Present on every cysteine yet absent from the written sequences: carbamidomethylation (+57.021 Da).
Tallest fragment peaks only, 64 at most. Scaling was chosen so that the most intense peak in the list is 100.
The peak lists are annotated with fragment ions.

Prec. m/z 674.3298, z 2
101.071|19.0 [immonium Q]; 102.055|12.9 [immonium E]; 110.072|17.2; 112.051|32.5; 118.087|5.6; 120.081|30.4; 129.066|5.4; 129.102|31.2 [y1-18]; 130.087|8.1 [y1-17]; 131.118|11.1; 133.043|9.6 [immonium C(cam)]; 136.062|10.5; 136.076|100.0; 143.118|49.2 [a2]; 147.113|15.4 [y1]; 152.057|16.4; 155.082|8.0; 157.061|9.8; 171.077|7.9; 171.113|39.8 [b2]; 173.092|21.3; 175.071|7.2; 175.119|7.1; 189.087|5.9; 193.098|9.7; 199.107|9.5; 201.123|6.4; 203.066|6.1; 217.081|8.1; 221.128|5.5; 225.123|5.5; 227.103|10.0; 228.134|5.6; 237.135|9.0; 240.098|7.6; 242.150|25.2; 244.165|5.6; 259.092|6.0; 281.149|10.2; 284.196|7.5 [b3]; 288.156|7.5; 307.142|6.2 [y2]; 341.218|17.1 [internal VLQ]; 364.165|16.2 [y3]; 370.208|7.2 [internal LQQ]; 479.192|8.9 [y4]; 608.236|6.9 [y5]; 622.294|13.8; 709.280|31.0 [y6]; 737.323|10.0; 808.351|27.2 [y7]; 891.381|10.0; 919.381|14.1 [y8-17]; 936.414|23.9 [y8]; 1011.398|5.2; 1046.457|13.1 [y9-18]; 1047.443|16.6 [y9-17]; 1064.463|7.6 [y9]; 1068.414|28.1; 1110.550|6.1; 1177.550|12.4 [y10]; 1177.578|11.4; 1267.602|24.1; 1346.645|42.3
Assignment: AVLQQVTEDGCK - confident, 99%
Calculated mass: 1346.6500 Da
Precursor error: -3.7 ppm
Matched intensity: 41%
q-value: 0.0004
Species: Mus musculus

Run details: Sampled organism(s): Mus musculus. The digest was prepared with trypsin. Instrument = timsTOF. Peaks come from MaxQuant's processed lists, in which most multiply charged fragments are given as 1+.